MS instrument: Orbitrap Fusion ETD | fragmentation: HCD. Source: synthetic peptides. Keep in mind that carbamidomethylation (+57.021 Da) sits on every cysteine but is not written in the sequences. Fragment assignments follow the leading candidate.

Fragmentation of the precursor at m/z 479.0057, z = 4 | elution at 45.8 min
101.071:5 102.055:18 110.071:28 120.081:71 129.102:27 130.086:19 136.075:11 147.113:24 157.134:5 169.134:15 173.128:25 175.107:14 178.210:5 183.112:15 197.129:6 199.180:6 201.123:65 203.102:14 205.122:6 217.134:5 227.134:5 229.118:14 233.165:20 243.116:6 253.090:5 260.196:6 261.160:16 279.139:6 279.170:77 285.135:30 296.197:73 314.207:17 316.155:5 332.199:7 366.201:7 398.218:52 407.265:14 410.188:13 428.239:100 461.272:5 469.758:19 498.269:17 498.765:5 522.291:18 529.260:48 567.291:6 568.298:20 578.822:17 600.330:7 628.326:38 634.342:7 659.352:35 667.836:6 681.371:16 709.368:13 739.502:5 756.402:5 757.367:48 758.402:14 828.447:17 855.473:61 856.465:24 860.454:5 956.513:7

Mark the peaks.
102.055	imm E
110.071	imm H
120.081	imm F
129.102	y1-H2O
130.086	y1-NH3
147.113	y1
169.134	internal PV-CO
173.128	internal VT-CO
175.107	internal TT-CO
183.112	internal VT-H2O
197.129	internal PV
201.123	internal VT
203.102	internal TT
229.118	internal VE
233.165	internal FL-CO
253.090	internal HD
260.196	y2
261.160	internal FL
285.135	b2
398.218	b3
407.265	y3
428.239	y7^2+
469.758	y8-H2O^2+
522.291	y4
529.260	b4
578.822	y10^2+
600.330	a5
628.326	b5
634.342	y11-H2O^2+
659.352	y5
709.368	internal PVHDFL
757.367	b6
855.473	y7
856.465	y7 isotope
956.513	y8

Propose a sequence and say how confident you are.
FHLMVEVTTPVHDFLK, 0.99

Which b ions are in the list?
b2, b3, b4, b5 and b6.

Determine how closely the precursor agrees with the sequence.
Error +1.0 ppm vs. calculated m/z 479.0052.

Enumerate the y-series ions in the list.
y1, y2, y3, y4, y5, y7, y8 and y10.

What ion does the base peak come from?
Ion: y7^2+. m/z: 428.239. Corresponds to the last 7 residues (PVHDFLK), charge 2+.